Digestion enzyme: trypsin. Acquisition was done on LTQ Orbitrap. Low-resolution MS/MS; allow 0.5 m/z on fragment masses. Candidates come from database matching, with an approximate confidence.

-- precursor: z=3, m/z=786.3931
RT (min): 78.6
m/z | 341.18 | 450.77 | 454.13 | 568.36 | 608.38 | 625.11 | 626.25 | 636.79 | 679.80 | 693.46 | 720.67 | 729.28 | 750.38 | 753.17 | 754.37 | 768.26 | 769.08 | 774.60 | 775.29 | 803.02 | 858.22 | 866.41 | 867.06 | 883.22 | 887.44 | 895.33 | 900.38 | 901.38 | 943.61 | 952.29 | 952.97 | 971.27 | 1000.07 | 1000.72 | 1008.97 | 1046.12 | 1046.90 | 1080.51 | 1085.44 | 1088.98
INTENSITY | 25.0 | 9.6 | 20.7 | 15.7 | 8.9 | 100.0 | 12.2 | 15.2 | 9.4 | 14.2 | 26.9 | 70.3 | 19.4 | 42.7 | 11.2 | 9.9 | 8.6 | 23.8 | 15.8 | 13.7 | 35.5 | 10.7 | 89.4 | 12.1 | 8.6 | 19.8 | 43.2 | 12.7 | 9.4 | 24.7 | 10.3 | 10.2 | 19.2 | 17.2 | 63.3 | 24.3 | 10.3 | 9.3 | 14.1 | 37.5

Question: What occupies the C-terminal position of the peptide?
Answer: Arginine, R.

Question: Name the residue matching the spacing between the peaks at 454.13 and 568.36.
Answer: The observed gap, 114.23, agrees with the residue mass of asparagine (N), 114.04.

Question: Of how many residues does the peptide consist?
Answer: It contains 20 residues.

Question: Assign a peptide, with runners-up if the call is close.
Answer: NK[Label:13C(6)]PEPTVEEIENAFQGNLC[Carbamidomethyl]R[Label:13C(6)]
Conf.: 99%

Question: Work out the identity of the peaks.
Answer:
y2	341.18
y7^2+	450.77
y3	454.13
y4	568.36
y5	625.11
y5 isotope	626.25
b11^2+	636.79
b13^2+ or y12^2+	729.28
y6	753.17
b14^2+	803.02
b15^2+	867.06
b16^2+	895.33
y7	900.38
b17-H2O^2+	943.61
b17^2+	952.29
y8	971.27
b18-H2O^2+	1000.07
b18^2+	1008.97
y9	1085.44
b19^2+	1088.98

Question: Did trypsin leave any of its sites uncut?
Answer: No site was missed.

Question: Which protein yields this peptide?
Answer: Xanthine dehydrogenase/oxidase (Xdh, Q00519), residues 132 to 151.

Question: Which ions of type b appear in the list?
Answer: b11, b14, b15, b16, b17, b18 and b19.

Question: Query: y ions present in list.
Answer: y2, y3, y4, y5, y6, y7, y8 and y9.